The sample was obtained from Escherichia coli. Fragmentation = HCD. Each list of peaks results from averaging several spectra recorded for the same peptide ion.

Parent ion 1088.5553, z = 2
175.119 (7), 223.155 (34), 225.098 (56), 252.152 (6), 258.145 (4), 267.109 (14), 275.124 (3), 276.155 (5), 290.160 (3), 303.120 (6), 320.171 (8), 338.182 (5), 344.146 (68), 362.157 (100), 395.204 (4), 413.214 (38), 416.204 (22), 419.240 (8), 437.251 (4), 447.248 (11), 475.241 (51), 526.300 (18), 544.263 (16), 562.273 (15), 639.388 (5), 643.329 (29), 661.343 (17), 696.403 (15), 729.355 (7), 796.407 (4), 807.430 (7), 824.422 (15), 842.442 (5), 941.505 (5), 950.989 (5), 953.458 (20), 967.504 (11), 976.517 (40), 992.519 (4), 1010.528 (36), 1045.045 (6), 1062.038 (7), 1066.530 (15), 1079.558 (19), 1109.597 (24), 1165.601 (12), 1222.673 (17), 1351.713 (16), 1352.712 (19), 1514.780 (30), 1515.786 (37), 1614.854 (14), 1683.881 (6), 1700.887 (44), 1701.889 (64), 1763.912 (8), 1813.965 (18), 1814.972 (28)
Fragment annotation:
225.098: b2
258.145: y2-H2O
267.109: HE internal
275.124: HH internal
276.155: y2
320.171: HIS-H2O internal
338.182: HIS internal
344.146: b3-H2O
362.157: b3
395.204: y3-H2O
413.214: y3
437.251: HISV internal
447.248: a4
475.241: b4
526.300: y4
544.263: b5-H2O
562.273: b5
639.388: y5
643.329: b6-H2O
661.343: b6
696.403: y6
796.407: a7
807.430: y7-H2O
824.422: b7
842.442: y15-H2O(2+)
950.989: b17(2+)
953.458: b8
967.504: y17-H2O(2+)
976.517: y17(2+)
1045.045: y18(2+)
1066.530: b9
1079.558: precursor-H2O(2+)
1165.601: b10
1351.713: b12
1352.712: y12
1515.786: y13
1614.854: y14
1683.881: y15-H2O
1701.889: y15
1763.912: b16
1814.972: y16
Best match: SHHISVYEIVGEEGLLHEK
Assignment confidence: 0.99
Calculated monoisotopic mass: 2175.0960 Da